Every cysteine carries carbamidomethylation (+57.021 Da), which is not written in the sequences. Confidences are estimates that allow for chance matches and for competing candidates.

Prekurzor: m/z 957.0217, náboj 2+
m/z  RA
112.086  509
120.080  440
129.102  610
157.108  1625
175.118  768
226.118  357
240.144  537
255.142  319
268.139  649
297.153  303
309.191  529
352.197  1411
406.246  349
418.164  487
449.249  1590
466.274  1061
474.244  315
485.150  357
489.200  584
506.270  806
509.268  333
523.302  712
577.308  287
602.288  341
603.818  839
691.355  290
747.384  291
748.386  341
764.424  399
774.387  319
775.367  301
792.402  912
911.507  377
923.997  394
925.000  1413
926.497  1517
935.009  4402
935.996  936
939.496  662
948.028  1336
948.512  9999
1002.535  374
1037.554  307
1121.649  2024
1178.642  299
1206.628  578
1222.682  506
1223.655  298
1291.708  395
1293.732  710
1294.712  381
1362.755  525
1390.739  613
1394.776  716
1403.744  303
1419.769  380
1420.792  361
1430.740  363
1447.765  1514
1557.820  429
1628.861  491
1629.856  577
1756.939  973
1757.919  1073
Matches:
  RQAYTATPLFGLAGPPPR, probability 99%
Modifications: none
Precursor error: -1.6 ppm
Bond coverage: 12 of 17
Fragment matches:
m/z 112.09: imm(R-NH3)
m/z 120.08: imm(F)
m/z 157.11: y1-H2O
m/z 175.12: y1
m/z 226.12: AGP internal
m/z 255.14: y2-NH3
m/z 268.14: b2-NH3
m/z 352.20: y3-NH3
m/z 449.25: y4-NH3
m/z 466.27: y4
m/z 506.27: y5-NH3
m/z 523.30: y5
m/z 577.31: y6-NH3
m/z 603.82: b11(2+)
m/z 691.36: b6
m/z 774.39: b7-H2O
m/z 775.37: b7-NH3
m/z 792.40: b7
m/z 911.51: y9
m/z 948.03: parent-H2O(2+)
m/z 948.51: parent-NH3(2+)
m/z 1002.54: b9
m/z 1121.65: y11
m/z 1206.63: b11
m/z 1222.68: y12
m/z 1293.73: y13
m/z 1362.76: a13
m/z 1390.74: b13
m/z 1394.78: y14
m/z 1419.77: a14
m/z 1430.74: b14-NH3
m/z 1447.77: b14
m/z 1557.82: y15
m/z 1628.86: y16
m/z 1629.86: y16 M+1
m/z 1756.94: y17

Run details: Recorded for this sample: run type: standard. Fragmentation was carried out by HCD. Sample: chemically synthesised peptides.